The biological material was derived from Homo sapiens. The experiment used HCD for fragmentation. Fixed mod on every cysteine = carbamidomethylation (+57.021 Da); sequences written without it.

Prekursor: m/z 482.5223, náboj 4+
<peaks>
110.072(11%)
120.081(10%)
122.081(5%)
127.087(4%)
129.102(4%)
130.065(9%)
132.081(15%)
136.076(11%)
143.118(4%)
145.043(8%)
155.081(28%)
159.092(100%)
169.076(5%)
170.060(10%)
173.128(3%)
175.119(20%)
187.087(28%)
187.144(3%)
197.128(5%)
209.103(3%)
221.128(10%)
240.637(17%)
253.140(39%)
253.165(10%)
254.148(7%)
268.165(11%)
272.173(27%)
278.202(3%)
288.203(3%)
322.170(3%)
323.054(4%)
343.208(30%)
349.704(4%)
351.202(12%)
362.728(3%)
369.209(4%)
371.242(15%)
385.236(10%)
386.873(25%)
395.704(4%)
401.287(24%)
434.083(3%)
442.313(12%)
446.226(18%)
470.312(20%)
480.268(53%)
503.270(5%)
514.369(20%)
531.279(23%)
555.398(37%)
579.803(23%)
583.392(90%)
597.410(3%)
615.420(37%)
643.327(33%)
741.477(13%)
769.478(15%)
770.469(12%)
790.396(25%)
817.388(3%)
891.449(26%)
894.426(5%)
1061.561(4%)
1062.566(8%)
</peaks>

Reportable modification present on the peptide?
No reportable modification.

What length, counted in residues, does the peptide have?
It contains 16 residues.

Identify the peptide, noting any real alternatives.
{"LRSLLWPGLTFYHAPR": "99%"}

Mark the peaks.
110.07: imm H, 120.08: imm F, 127.09: b2-NH3 2+, 136.08: imm Y, 155.08: int. PG, 159.09: imm W, 175.12: y1, 209.10: int. HA, 240.64: y4 2+, 253.17: b2-NH3, 268.17: int. PGL, 272.17: y2, 322.17: y5 2+, 343.21: y3, 385.24: b6 2+, 386.87: y10 3+, 395.70: y6 2+, 442.31: a4, 446.23: y7 2+, 470.31: b4, 480.27: y4, 531.28: y9 2+, 555.40: a5, 579.80: y10 2+, 583.39: b5, 643.33: y5, 741.48: a6, 769.48: b6, 790.40: y6, 891.45: y7, 1061.56: y9

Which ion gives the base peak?
The signal at m/z 159.092 corresponds to imm W, namely the immonium ion of tryptophan.

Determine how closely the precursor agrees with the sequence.
Taking 482.5230 as the calculated m/z, the error equals -1.4 ppm.

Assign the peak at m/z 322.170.
At m/z 322.170 the ion is y5 2+, which denotes the last 5 residues (YHAPR), charge 2+.